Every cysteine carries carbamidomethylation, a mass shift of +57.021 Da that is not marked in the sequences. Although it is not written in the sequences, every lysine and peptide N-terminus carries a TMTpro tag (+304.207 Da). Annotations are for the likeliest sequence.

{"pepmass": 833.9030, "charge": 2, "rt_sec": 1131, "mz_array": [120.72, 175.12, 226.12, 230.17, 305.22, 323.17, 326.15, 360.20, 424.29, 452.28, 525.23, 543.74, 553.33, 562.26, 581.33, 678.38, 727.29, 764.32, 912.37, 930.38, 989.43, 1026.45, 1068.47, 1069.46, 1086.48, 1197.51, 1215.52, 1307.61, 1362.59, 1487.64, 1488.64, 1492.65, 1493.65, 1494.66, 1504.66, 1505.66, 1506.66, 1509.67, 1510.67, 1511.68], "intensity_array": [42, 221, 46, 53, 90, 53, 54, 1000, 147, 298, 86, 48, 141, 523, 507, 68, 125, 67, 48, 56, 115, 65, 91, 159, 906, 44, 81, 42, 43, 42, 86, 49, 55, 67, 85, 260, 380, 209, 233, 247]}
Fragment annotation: 175.12 y(1), 360.20 y(3), 562.26 y(5), 764.32 y(7), 989.43 y(9), 1086.48 y(10), 543.74 y(10)++, 1215.52 y(11), 452.28 b(1), 581.33 b(2), 678.38 b(3), 1307.61 b(9), 1068.47 y(10)-H2O, 1069.46 y(10)-NH3, 1197.51 y(11)-H2O, 424.29 a(1), 553.33 a(2), 226.12 int PQ, 323.17 int PPQ, 525.23 int PPQSD, 305.22 tag ion
Suggested sequence: FEPPQSDSDGQR [99%]
Mods: only the fixed ones; Formula: C64[13C]7H108N18[15N]2O26; Calculated mass: 1665.7919 Da; Error: -0.3 ppm; Explained intensity: 68%; Bonds covered: 7 of 11; Protein match: U2 snRNP-associated SURP motif-containing protein (U2SURP, O15042); Position in protein: 231-242; Protein's organism: Homo sapiens

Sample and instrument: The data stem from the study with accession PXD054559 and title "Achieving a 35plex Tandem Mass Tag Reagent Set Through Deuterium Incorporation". The sample analysed here came from Homo sapiens. The sample: material: cells. Peptides were generated by digestion with trypsin. The spectra were recorded with HCD fragmentation.